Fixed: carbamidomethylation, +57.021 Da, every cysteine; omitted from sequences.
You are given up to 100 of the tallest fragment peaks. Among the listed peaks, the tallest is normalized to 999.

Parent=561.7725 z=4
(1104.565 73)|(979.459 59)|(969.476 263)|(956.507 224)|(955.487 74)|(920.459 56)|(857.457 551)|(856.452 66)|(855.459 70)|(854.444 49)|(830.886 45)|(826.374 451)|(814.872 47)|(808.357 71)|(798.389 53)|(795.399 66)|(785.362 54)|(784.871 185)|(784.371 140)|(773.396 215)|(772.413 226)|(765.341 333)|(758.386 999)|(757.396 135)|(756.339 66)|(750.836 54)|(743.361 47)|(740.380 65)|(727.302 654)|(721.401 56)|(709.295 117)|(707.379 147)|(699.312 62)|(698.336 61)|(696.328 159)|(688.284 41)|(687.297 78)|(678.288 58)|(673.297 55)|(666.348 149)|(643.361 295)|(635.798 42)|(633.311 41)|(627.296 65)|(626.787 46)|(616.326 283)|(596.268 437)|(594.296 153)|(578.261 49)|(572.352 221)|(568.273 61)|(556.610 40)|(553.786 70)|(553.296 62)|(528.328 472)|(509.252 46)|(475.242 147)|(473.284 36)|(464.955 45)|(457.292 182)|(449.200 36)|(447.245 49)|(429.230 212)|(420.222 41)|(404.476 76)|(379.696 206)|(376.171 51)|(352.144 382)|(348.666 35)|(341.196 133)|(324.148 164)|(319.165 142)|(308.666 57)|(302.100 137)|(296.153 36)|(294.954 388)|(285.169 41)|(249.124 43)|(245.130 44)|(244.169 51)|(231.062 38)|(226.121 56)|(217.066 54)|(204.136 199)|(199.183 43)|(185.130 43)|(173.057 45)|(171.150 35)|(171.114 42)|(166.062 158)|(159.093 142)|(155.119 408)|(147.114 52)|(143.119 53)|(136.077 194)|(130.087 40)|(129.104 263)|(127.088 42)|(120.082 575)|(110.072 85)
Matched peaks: 147.114 [y1+ +K], 244.169 [y2+ +P], 457.292 [y4+ +GR], 528.328 [y5+ +A], 643.361 [y6+ +D], 758.386 [y7+ +N[Deamidated]], 379.696 [y7++], 857.457 [y8+ +V], 429.230 [y8++], 956.507 [y9+ +V], 666.348 [y12++ +PFM], 129.104 [y1-H2O+], 130.087 [y1-NH3+], 740.380 [y7-H2O+], 420.222 [y8-H2O++], 285.169 [internal-AGR], 302.100 [internal-N[Deamidated]DA], 376.171 [internal-PFM], 475.242 [internal-PFMV], 568.273 [internal-HWPF], 110.072 [immonium H], 120.082 [immonium F], 159.093 [immonium W]
Rank 1: QSDMKHWPFMVVN[Deamidated]DAGRPK (fairly high, 90%)
Mods: deamidation on N13; Calculated monoisotopic mass: 2243.0616 Da; Precursor mass error: -0.3 ppm; Intensity explained: 36%; Cleavages seen: 9 of 18; Source protein: Heat shock cognate 71 kDa protein (HSPA8, P11142); Residues: 84-102; Protein's organism: Homo sapiens

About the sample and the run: The biological source of the sample is Homo sapiens. Fragmentation: HCD.